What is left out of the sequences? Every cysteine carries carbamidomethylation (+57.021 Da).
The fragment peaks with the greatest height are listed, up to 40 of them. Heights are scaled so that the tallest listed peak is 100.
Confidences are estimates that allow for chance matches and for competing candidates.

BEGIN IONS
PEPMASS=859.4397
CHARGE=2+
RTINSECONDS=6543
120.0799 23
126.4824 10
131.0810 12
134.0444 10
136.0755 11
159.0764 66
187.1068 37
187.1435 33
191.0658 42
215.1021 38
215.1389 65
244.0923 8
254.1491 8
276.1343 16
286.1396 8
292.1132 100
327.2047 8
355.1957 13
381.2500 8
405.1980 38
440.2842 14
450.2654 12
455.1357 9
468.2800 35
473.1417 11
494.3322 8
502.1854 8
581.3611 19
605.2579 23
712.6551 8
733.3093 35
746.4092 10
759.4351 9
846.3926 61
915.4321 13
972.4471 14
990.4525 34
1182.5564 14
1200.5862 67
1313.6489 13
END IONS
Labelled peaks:
134.0444 y1 +D
191.0658 y2 +G
292.1132 y3 +T
405.1980 y4 +I
215.1021 b2 +DV
286.1396 b3 +A
605.2579 b6 +GDF
733.3093 b7 +Q
846.3926 b8 +I
990.4525 b10 +SG
1200.5862 b12 +PL
915.4321 b9-H2O
972.4471 b10-H2O
187.1068 a2
131.0810 TG-CO internal
159.0764 TG internal
187.1435 IT-CO internal
215.1389 IT internal
244.0923 AGD internal
276.1343 FQ internal
355.1957 ISGP internal
381.2500 GPLI internal
120.0799 immonium F
Candidate: DVAGDFQISGPLIITGD
Estimated confidence: high
Modifications: none
Chemical formula: C76H120N18O27
Calculated monoisotopic mass: 1716.8570 Da
Error: +4.5 ppm
Share of listed intensity explained: 79%
Cleavages seen: 11 of 16
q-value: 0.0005

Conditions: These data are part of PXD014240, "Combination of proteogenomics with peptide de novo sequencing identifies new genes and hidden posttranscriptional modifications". The sample was obtained from Sordaria macrospora. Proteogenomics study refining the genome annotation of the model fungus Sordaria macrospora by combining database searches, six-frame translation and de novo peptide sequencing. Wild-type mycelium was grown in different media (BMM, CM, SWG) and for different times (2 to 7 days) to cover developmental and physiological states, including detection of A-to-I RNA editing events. Conditions of this sample: strain: R19027 (wild type); genotype: wild type; genome: PRJNA391581; material: mycelium; time: 7 days; medium: BMM liquid medium; method: trypsin digestion, pH 8. Digest: trypsin.